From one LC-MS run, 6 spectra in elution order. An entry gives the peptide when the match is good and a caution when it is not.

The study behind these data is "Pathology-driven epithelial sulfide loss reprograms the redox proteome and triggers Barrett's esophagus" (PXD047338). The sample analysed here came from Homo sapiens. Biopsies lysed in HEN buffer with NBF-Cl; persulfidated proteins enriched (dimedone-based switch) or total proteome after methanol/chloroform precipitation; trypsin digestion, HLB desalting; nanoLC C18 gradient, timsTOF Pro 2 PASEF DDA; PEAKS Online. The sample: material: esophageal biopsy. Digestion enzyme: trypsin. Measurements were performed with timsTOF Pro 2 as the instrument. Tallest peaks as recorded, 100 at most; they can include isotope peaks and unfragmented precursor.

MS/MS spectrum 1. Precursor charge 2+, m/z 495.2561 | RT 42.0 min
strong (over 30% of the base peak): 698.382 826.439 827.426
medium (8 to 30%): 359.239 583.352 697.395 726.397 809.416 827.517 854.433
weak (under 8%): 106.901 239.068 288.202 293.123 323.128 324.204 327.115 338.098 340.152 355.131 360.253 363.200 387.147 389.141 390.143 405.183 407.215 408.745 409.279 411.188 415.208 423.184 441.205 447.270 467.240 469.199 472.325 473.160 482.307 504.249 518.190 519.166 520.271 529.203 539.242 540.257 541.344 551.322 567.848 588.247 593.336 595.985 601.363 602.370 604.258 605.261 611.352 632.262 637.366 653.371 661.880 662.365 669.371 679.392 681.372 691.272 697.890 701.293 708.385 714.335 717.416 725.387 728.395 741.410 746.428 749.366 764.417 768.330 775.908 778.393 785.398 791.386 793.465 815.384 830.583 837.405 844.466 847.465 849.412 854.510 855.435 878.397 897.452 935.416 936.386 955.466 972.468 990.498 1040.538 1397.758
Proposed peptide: YE(-h2o)NELALR, probability 0.65 or YENE(-h2o)LALR, probability 0.20
Fragment ions, assuming the first: y2 288.20; y3 359.24; b3 389.14; y4 472.33; b4 518.19; y5-H2O 583.35; y5 601.36; y5 isotope 602.37; y6-H2O 697.40; y6-NH3 698.38; y7-NH3 809.42; b7 815.38; y7 826.44

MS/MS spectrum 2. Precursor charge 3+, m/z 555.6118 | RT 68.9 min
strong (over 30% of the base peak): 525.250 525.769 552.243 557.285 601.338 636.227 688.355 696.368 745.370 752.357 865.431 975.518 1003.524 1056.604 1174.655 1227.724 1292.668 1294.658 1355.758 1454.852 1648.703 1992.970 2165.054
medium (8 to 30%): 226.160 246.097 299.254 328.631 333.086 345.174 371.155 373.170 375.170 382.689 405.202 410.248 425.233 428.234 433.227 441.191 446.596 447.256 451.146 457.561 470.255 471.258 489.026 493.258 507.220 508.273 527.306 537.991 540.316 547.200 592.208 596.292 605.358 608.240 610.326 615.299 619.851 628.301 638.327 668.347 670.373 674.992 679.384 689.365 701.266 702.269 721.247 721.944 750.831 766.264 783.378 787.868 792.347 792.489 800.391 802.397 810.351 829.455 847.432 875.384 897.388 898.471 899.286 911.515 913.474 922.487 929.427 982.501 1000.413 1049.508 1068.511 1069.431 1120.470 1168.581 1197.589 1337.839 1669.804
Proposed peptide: GTDVPKW(ox)ISIM(ox)TER, probability 0.35 or GTDVP(ox)KWISIM(ox)TER, probability 0.05
Fragment ions, assuming the first: a4 345.17; b4 373.17; y7^2 433.23; y8-H2O^2 525.25; y4 552.24; y10-NH3^2 638.33; y6-CH4SO 688.36; y11^2 696.37; y12-NH3^2 745.37; y6 752.36; b7 800.39; y7-H2O 847.43; b8 913.47; b9-H2O 982.50; y8-H2O 1049.51; y10 1292.67

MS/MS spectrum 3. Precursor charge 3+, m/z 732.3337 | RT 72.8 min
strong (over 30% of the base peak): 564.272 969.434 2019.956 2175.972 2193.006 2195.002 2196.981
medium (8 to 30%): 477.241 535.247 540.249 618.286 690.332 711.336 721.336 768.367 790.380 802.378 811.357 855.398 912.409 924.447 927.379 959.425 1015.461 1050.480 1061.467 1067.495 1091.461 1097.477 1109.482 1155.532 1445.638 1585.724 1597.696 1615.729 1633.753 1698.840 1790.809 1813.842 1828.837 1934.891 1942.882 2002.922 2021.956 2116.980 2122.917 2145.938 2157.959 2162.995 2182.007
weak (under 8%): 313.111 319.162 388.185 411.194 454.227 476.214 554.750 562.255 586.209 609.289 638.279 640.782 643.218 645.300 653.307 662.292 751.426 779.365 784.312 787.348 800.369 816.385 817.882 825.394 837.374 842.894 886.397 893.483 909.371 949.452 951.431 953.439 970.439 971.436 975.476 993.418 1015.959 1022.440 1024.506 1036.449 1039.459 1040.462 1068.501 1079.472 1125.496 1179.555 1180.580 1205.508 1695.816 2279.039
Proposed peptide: not identified

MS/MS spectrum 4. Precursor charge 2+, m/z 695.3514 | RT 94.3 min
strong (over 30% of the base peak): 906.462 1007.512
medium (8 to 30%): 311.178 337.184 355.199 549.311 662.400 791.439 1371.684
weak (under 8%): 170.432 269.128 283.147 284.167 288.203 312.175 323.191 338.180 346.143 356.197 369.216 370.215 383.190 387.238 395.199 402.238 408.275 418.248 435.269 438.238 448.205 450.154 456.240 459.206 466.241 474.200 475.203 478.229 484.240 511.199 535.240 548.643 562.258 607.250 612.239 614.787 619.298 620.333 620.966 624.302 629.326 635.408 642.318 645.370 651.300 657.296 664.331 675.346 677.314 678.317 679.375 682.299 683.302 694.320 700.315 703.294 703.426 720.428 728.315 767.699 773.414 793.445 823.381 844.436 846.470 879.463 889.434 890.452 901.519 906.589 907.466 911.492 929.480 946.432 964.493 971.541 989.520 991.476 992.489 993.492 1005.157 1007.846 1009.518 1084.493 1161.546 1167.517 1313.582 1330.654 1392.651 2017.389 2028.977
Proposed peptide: ADT(-h2o)LTDEINFLR, probability 0.45 or AD(-h2o)TLTDEINFLR, probability 0.40
Fragment ions, assuming the first: y2 288.20; a4 355.20; b4 383.19; y3-NH3 418.25; y3 435.27; a5 456.24; int LTDE 459.21; b5 484.24; y4 549.31; y5-NH3 645.37; y5 662.40; a7 700.32; b7 728.32; y6-H2O 773.41; y6 791.44; b8-H2O 823.38; y7-NH3 889.43; y7 906.46; y7 isotope 907.47; y8-H2O 989.52; y8 1007.51; b10-H2O 1084.49

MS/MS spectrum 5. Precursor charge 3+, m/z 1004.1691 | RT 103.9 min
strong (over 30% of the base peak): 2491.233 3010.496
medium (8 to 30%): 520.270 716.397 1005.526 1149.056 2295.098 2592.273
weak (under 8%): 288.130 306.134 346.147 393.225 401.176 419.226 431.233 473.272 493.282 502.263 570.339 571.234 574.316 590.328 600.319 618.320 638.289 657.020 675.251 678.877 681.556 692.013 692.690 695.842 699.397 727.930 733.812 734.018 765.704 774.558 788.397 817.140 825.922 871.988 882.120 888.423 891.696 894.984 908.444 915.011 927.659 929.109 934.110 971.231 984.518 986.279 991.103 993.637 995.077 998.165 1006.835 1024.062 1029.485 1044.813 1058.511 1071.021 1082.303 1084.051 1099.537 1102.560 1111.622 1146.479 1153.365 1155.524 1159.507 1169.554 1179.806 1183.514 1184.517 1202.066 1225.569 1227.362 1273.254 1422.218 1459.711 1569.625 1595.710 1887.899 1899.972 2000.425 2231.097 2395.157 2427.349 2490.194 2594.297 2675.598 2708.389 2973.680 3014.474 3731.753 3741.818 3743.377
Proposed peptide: ASFITPVPGGVGPMTVAM(ox)LM(diox)QSTVESAKR, probability 0.20 or ASFITPVPGGVGPM(ox)TVAMLM(diox)QSTVESAKR, probability 0.10 or ASFITPVPGGVGPM(ox)TVAM(diox)LMQSTVESAKR, probability 0.10
Fragment ions, assuming the first: b3-H2O 288.13; b4 419.23; int VAM(ox)L 431.23; b5-H2O 502.26; b5 520.27; y5 590.33; b7 716.40; p-H2O^3 998.17; y20^2 1071.02; y21^2 1099.54; y22-CH4SO 2231.10; y22 2295.10; y24 2491.23; y25 2592.27; p 3010.50

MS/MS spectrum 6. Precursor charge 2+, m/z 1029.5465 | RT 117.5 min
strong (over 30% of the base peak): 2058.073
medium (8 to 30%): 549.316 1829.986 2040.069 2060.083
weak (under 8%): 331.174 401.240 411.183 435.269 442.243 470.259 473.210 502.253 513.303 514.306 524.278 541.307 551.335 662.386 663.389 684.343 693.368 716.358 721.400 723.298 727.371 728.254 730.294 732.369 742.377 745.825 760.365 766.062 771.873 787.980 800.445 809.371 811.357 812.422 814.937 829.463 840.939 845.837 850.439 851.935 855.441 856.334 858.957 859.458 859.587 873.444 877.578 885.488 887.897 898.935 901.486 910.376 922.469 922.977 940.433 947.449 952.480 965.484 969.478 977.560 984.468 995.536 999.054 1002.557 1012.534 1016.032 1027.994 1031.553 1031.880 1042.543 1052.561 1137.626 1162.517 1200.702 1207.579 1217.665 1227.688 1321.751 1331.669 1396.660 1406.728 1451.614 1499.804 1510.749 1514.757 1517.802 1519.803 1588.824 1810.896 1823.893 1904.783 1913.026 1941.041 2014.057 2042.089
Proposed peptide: VELQAKADTLT(-h2o)DEINFLR, probability 0.15 or VELQAKADTLTD(-h2o)EINFLR, probability 0.10 or VELQAKADTLTDE(-h2o)INFLR, probability 0.05
Fragment ions, assuming the first: y3 435.27; b4 470.26; a5 513.30; b5-NH3 524.28; b5 541.31; y4 549.32; y5 662.39; y5 isotope 663.39; b15^2 812.42; y15-NH3^2 850.44; b8 855.44; y15^2 858.96; y15^2 isotope 859.46; b10-NH3 1052.56; y13-H2O 1499.80; y13 1517.80; y14 1588.82; y16 1829.99; y17-H2O 1941.04; p 2058.07